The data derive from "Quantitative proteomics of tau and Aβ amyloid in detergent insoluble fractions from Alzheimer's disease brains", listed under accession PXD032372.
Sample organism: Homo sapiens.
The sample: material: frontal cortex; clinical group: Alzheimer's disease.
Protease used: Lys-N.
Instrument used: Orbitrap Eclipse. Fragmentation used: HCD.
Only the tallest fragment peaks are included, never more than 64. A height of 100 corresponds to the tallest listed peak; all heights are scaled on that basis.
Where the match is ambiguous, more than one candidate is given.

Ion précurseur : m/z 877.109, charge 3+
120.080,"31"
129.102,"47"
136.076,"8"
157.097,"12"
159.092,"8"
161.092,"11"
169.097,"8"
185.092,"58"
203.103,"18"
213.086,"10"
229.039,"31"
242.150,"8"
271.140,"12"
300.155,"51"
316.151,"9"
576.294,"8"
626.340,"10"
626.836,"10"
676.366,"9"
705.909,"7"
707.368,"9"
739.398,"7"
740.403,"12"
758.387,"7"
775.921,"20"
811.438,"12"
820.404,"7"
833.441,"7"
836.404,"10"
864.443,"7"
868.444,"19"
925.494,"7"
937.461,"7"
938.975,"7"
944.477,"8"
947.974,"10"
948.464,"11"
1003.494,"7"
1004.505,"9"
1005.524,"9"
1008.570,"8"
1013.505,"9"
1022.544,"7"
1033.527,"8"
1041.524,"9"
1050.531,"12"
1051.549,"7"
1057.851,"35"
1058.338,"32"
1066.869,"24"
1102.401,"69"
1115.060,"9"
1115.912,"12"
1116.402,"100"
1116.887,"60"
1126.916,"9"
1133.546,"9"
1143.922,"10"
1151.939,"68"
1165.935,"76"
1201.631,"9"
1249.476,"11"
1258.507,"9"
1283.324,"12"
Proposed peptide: KTFTTQETITNAETAKEWFLQAA [0.90]
Modifications: none | Chemical formula: C118H181N29O39 | Explained intensity: 12% | Bond coverage: 7 of 22 | From protein: Glucose-6-phosphate isomerase (GPI, P06744) | Residues: 211-233 | Taxon: Homo sapiens | Precursor neutral mass: 2628.305 Da
Assignments:
120.080,"31" [immonium F]
129.102,"47" [?]
136.076,"8" [?]
157.097,"12" [?]
159.092,"8" [immonium W]
161.092,"11" [y2+]
169.097,"8" [?]
185.092,"58" [?]
203.103,"18" [?]
213.086,"10" [?]
229.039,"31" [?]
242.150,"8" [?]
271.140,"12" [y3-H2O+]
300.155,"51" [?]
316.151,"9" [?]
576.294,"8" [b10++]
626.340,"10" [?]
626.836,"10" [?]
676.366,"9" [?]
705.909,"7" [?]
707.368,"9" [b6+]
739.398,"7" [?]
740.403,"12" [?]
758.387,"7" [?]
775.921,"20" [?]
811.438,"12" [?]
820.404,"7" [?]
833.441,"7" [?]
836.404,"10" [b7+]
864.443,"7" [?]
868.444,"19" [?]
925.494,"7" [?]
937.461,"7" [b8+]
938.975,"7" [b17-H2O++]
944.477,"8" [?]
947.974,"10" [b17++]
948.464,"11" [?]
1003.494,"7" [?]
1004.505,"9" [?]
1005.524,"9" [?]
1008.570,"8" [?]
1013.505,"9" [?]
1022.544,"7" [a9+]
1033.527,"8" [b9-NH3+]
1041.524,"9" [?]
1050.531,"12" [b9+]
1051.549,"7" [?]
1057.851,"35" [?]
1058.338,"32" [?]
1066.869,"24" [?]
1102.401,"69" [?]
1115.060,"9" [?]
1115.912,"12" [?]
1116.402,"100" [?]
1116.887,"60" [?]
1126.916,"9" [?]
1133.546,"9" [?]
1143.922,"10" [?]
1151.939,"68" [?]
1165.935,"76" [?]
1201.631,"9" [?]
1249.476,"11" [?]
1258.507,"9" [?]
1283.324,"12" [?]